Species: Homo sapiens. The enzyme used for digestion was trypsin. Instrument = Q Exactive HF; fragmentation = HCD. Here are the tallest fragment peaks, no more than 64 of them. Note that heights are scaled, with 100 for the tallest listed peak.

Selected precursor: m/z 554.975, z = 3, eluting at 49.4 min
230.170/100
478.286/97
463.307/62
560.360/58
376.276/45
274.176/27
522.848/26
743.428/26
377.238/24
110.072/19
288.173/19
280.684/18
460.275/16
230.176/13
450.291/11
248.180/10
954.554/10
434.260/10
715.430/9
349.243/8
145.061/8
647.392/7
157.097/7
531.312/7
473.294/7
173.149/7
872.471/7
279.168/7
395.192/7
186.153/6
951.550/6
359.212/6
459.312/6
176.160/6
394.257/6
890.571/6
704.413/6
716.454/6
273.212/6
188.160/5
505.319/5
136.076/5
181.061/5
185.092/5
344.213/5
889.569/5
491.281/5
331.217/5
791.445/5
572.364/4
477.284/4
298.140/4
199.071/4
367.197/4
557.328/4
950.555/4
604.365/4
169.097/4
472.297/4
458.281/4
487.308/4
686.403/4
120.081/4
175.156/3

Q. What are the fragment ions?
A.
- y1 +K[TMT6plex], 376.28
- y2 +S, 463.31
- y3 +P, 560.36
- y3++, 280.68
- y4 +S, 647.39
- y5 +G, 704.41
- y6 +S, 791.45
- b1 +[TMT6plex]-F, 377.24
- b2 +T, 478.29
- b5 +PPA, 743.43
- b6 +E, 872.47
- y5-H2O, 686.40
- b2-H2O, 460.28
- b3-H2O, 557.33
- a1, 349.24
- a2, 450.29
- a5, 715.43
- int SG, 145.06
- int SP-CO, 157.10
- int PA, 169.10
- int SP, 185.09
- int PAE, 298.14
- int TPPA, 367.20
- int PPAE, 395.19
- Imm-F, 120.08
- whole tag, 230.17

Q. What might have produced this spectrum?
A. [TMT6plex]-FTPPAESGSPSK[TMT6plex] (99%)

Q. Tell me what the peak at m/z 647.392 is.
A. The signal at m/z 647.392 is annotated y4: the last 4 residues (SPSK), charge 1+.

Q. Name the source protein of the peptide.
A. Ras-associated and pleckstrin homology domains-containing protein 1 (RAPH1, Q70E73), residues 1004 to 1015.

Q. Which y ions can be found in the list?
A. y1, y2, y3, y4, y5 and y6.